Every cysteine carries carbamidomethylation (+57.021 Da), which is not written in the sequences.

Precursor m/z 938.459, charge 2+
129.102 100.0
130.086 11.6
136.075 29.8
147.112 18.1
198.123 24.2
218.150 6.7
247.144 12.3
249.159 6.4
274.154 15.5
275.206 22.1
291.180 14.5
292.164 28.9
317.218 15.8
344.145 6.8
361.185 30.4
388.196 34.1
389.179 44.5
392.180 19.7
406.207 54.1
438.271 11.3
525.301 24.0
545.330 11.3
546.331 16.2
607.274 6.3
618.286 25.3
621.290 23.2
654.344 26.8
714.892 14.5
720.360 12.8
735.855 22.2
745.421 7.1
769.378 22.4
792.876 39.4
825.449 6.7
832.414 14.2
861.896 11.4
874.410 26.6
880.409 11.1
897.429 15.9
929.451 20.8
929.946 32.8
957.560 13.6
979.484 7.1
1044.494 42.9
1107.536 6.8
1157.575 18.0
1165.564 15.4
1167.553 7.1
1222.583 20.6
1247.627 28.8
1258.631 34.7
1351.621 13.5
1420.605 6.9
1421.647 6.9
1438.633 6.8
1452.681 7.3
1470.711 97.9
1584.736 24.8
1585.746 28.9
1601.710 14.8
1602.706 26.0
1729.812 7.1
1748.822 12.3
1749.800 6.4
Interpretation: KYNPDTLFQDESYKK
How sure: 0.99
Modifications: none
Explained intensity: 75%
Backbone bonds with an ion: 13 of 14
Precursor neutral mass: 1874.903 Da
Fragment matches: 147.11: y1, 275.21: y2, 438.27: y3, 525.30: y4, 654.34: y5, 769.38: y6, 897.43: y7, 1044.49: y8, 1157.58: y9, 1258.63: y10, 1470.71: y12, 735.86: y12^2, 1584.74: y13, 792.88: y13^2, 874.41: y14^2, 292.16: b2, 406.21: b3, 618.29: b5, 832.41: b7, 979.48: b8, 1107.54: b9, 1222.58: b10, 1351.62: b11, 1438.63: b12, 1601.71: b13, 1729.81: b14, 129.10: y1-H2O, 130.09: y1-NH3, 880.41: y7-NH3, 1452.68: y12-H2O, 274.15: b2-H2O, 388.20: b3-H2O, 389.18: b3-NH3, 929.45: precursor-H2O^2, 929.95: precursor-NH3^2, 136.08: Imm-Y, 1585.75: y13+i, 1602.71: b13+i

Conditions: Species: Homo sapiens. Experimental condition: strain: K562; treatment: none (nuclear proteome); extract: nuclear extract, FASP digest; method: label-free, SAX fractionation; fraction: SAX pH 8. For digestion, trypsin was used. Spectra were acquired by HCD fragmentation.